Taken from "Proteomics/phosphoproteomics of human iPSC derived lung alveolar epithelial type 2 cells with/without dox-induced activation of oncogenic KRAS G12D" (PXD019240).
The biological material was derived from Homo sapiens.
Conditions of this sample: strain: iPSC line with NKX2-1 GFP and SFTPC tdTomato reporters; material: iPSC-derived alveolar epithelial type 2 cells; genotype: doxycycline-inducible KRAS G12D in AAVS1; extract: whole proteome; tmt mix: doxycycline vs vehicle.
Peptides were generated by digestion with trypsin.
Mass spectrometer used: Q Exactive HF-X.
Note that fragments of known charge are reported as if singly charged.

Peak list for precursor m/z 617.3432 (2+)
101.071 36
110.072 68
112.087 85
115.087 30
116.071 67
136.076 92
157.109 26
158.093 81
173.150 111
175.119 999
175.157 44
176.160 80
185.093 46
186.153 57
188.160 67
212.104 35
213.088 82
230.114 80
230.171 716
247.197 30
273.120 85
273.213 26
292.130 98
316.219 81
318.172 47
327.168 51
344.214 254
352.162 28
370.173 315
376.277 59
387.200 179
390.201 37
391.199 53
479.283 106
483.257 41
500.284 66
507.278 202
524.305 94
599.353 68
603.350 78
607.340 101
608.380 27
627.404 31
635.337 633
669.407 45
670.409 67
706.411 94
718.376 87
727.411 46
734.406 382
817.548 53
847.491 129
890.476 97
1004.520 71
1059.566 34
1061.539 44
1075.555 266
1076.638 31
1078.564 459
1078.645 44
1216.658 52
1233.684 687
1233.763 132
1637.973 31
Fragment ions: {"175.119": "y1", "387.200": "y3", "500.284": "y4", "599.353": "y5", "727.411": "y6", "890.476": "y7", "344.214": "b1", "507.278": "b2", "635.337": "b3", "734.406": "b4", "847.491": "b5", "1059.566": "b7", "157.109": "y1-H2O", "158.093": "y1-NH3", "273.120": "y2-NH3", "370.173": "y3-NH3", "483.257": "y4-NH3", "316.219": "a1", "479.283": "a2", "607.340": "a3", "706.411": "a4", "1233.684": "p", "185.093": "int(PD-CO)", "213.088": "int(PD)", "292.130": "int(YQ)", "391.199": "int(YQV)", "101.071": "immonium Q", "112.087": "immonium R-NH3", "136.076": "immonium Y", "230.171": "tag ion"}
Match: [+229.1629]-NYQVLPDR, very strong, 99%
Mods: a TMT 6/10/11-plex tag on the N-terminus
Explained intensity: 70%
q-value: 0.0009
Source protein: tRNA (adenine(58)-N(1))-methyltransferase non-catalytic subunit TRM6 (TRMT6, Q9UJA5)
Precursor neutral mass: 1232.672 Da